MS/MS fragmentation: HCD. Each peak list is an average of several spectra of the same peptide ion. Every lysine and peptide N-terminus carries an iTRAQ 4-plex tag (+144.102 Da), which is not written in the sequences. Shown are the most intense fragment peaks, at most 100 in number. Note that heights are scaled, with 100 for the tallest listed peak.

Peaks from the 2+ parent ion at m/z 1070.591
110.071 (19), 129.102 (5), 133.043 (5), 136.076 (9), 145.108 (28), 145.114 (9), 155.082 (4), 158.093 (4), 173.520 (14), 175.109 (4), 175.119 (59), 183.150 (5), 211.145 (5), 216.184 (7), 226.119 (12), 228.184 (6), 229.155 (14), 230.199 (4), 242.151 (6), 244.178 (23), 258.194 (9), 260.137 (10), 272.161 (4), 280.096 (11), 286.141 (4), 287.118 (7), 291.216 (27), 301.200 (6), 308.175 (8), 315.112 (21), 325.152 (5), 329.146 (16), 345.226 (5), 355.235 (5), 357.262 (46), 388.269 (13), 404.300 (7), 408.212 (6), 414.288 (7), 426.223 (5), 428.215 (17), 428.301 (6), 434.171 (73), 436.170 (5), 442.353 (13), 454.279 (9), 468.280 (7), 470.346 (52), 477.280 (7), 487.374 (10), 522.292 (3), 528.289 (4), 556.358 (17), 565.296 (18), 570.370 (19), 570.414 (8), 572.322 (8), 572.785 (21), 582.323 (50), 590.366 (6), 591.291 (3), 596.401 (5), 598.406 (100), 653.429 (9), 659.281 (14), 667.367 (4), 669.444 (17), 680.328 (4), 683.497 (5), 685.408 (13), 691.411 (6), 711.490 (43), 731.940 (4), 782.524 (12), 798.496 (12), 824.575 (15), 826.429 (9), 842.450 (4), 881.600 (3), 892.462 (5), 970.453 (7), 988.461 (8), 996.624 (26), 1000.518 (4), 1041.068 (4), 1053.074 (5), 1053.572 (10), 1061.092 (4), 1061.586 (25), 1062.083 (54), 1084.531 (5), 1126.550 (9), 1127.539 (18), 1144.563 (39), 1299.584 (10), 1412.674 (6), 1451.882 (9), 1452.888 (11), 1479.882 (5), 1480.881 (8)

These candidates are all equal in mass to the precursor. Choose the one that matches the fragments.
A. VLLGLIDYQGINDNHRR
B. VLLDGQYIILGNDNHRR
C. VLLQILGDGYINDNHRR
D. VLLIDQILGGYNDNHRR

Option: C; peptide: VLLQILGDGYINDNHRR.

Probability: 99%
Assigned peaks: y1 = 175.119, y3 = 468.280, y4 = 582.323, y9 = 1144.563, y9++ = 572.785, y15++ = 892.462, b1 = 244.178, b2 = 357.262, b3 = 470.346, b4 = 598.406, b5 = 711.490, b6 = 824.575, b7 = 881.600, b8 = 996.624, y1-NH3 = 158.093, y4-NH3 = 565.296, y5-NH3 = 680.328, y9-H2O = 1126.550, y9-NH3 = 1127.539, y11-NH3 = 1299.584, y12-NH3 = 1412.674, a1 = 216.184, a3 = 442.353, a4 = 570.414, a5 = 683.497, p-H2O++ = 1061.586, p-NH3++ = 1062.083, internal LQ = 242.151, internal LGD = 286.141, internal LLQ = 355.235, internal NHR = 408.212, imm(H) = 110.071, imm(Y) = 136.076, whole tag = 145.108